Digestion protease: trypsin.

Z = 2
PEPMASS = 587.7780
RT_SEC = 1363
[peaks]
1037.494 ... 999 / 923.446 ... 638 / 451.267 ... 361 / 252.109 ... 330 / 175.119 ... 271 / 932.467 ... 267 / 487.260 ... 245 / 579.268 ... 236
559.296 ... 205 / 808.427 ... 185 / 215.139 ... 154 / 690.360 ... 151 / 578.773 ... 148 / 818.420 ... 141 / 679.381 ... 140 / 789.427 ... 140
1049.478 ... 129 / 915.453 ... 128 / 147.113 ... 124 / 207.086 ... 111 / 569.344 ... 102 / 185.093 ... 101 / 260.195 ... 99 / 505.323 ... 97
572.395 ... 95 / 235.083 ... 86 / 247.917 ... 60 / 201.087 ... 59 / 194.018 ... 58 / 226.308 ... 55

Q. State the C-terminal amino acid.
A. Arginine, symbol R.

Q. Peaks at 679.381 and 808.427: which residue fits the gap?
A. The spacing comes out at 129.046. That corresponds to glutamate (E), residue mass 129.043.

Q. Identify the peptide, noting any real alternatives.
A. {"HNDEIDYIR": "99%"}

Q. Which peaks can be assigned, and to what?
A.
| m/z | ion |
|---|---|
| 175.119 | y1+ |
| 235.083 | b2-NH3+ |
| 252.109 | b2+ |
| 451.267 | y3+ |
| 578.773 | prec-H2O++ |
| 579.268 | prec-NH3++ |
| 679.381 | y5+ |
| 808.427 | y6+ |
| 923.446 | y7+ |
| 1037.494 | y8+ |

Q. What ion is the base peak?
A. m/z 1037.494 is identified as y8+, representing the last 8 residues (NDEIDYIR), charge 1+.

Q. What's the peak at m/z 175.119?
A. The peak at m/z 175.119 is y1+: the last residue (R), charge 1+.

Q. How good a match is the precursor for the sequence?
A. The error is 0.0 ppm, given a calculated m/z of 587.7780.